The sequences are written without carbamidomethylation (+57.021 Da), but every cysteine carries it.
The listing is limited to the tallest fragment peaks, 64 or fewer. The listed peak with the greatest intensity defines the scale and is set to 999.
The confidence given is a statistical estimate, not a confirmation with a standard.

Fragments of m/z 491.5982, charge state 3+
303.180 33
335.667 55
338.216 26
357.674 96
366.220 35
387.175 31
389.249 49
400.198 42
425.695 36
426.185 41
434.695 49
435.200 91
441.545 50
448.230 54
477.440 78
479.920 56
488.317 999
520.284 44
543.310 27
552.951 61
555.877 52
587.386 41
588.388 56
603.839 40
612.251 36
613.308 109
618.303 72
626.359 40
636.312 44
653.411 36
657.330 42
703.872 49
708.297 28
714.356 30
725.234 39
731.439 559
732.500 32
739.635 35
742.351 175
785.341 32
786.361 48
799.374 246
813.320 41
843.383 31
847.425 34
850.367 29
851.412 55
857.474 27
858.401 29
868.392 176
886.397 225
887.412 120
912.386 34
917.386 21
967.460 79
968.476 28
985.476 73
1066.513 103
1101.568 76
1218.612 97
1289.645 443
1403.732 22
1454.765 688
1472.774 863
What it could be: {"TFHNLEGSVVK[hydroxyisobutyryl]R": "90%"}
Calculated mass: 1471.7783 Da | Mass error: -3.8 ppm | Intensity explained: 53% | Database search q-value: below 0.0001 | Protein: Endoplasmic reticulum metallopeptidase 1 (Ermp1, Q3UVK0) | Location: 688-699 | Species: Mus musculus
Annotation:
389.249,y2
488.317,y3
587.386,y4
731.439,y6
366.220,y6++
613.308,b5
742.351,b6
799.374,b7
886.397,b8
985.476,b9
603.839,y10-H2O++
868.392,b8-H2O
434.695,b8-H2O++
967.460,b9-H2O
714.356,a6
1472.774,precursor

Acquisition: Taxonomy: Mus musculus. Experimental condition: material: kidney. Digestion enzyme: trypsin. Spectra were acquired on timsTOF Pro. Fragments with a clear isotope pattern were recalculated as singly charged ions.